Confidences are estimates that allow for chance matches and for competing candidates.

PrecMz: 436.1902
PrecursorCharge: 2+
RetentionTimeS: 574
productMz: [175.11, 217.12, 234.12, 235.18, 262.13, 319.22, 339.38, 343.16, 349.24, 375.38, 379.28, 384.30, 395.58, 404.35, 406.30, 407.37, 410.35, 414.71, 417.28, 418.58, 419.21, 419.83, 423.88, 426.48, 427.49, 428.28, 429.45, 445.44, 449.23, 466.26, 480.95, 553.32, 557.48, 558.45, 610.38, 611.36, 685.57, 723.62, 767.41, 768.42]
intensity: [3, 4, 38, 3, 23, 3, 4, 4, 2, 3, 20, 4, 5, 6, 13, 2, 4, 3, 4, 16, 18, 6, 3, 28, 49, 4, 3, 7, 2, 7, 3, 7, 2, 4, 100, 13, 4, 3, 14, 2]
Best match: NFGM(+15.99)GSSR - confident
Modifications: oxidation on M4
Molecular formula: C34H54N12O13S
Monoisotopic mass: 870.3654 Da
Error: +0.5 ppm
Intensity explained: 64%
Backbone bonds with an ion: 6 of 7
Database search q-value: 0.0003
Neutral mass: 870.366 Da
Assignments:
610.38: y6
427.49: p-H2O++
234.12: a2
262.13: y2 or b2
379.28: y7++
611.36: y6 M+1
406.30: y4
466.26: b4
553.32: y5
319.22: b3
175.11: y1
407.37: y4 M+1
449.23: b4-NH3
349.24: y3

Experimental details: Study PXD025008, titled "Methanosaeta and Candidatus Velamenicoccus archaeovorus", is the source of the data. Sample details: run type: fraction series; organism: Methanosaeta and Candidatus Velamenicoccus archaeovorus (enrichment culture); material: cells; medium: methanogenic medium with limonene as carbon source; fraction: gel slice 10. The peptides result from digestion with trypsin. Which instrument and fragmentation? LTQ Orbitrap Velos and CID. Low-resolution MS/MS; allow 0.5 m/z on fragment masses.